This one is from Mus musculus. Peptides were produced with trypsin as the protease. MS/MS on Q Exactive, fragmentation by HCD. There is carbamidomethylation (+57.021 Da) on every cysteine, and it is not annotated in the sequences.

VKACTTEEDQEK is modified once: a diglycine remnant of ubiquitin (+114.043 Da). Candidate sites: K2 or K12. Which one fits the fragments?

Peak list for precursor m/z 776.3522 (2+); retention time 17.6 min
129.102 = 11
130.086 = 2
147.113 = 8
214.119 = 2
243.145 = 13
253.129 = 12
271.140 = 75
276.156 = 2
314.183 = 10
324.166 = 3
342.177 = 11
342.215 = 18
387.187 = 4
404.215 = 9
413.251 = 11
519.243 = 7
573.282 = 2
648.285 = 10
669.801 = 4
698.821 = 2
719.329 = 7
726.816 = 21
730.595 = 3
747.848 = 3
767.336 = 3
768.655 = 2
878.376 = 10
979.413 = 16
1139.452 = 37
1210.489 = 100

K2 fits b2 at 342.215, y9 at 1139.452 and y10 at 1210.489; the alternative, K12, fails to. VK(+114.04)ACTTEEDQEK, with K2 as the site.

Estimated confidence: very strong
Ions assigned: 129.102 y1-18, 130.086 y1-17, 147.113 y1, 276.156 y2, 314.183 int K(+114.04)A, 342.215 b2, 387.187 y3-17, 404.215 y3, 413.251 b3, 519.243 y4, 573.282 b4, 648.285 y5, 726.816 y11^2, 878.376 y7, 979.413 y8, 1139.452 y9, 1210.489 y10